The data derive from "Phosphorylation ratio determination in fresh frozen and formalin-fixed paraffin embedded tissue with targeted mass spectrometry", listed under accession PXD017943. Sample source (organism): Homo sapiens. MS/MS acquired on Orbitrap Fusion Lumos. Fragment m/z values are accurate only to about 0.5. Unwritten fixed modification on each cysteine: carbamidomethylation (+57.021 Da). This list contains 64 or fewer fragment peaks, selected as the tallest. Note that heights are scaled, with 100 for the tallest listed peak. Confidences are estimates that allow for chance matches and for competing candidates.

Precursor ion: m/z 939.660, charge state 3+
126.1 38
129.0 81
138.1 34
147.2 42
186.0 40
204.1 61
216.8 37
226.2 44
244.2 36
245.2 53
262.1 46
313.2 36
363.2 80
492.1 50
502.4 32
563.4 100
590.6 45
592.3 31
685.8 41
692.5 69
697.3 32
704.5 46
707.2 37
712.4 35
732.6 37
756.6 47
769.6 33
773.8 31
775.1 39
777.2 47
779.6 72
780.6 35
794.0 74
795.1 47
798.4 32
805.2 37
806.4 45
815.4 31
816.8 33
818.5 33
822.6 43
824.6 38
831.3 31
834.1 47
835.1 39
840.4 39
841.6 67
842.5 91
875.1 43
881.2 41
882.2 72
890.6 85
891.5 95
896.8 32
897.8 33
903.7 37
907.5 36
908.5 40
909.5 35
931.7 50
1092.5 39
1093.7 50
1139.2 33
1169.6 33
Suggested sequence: KDESSCSSEEDEEDDS[Phospho]ESEAETDK
Confidence: 70%
Lower-ranked matches: KDESSCSS[Phospho]EEDEEDDSESEAETDK [15%]; KDESSCS[Phospho]SEEDEEDDSESEAETDK [5%]
The fragments leave the site open.
From protein: Protein phosphatase 1 regulatory subunit 12A (PPP1R12A, O14974) | Protein positions: 350-373 | Taxon: Homo sapiens | Observed mass: 2815.958 Da
Assignments (first sequence): 147.2 [y_1], 262.1 [y_2], 363.2 [y_3], 492.1 [y_4], 563.4 [y_5], 779.6 [y_7], 908.5 [y_8], 244.2 [b_2], 707.2 [b_6], 756.6 [b_13^2], 1092.5 [y_10-H3PO4], 692.5 [b_12^2 or y_6], 907.5 [precursor-H3PO4^3], 780.6 [y_7 isotope]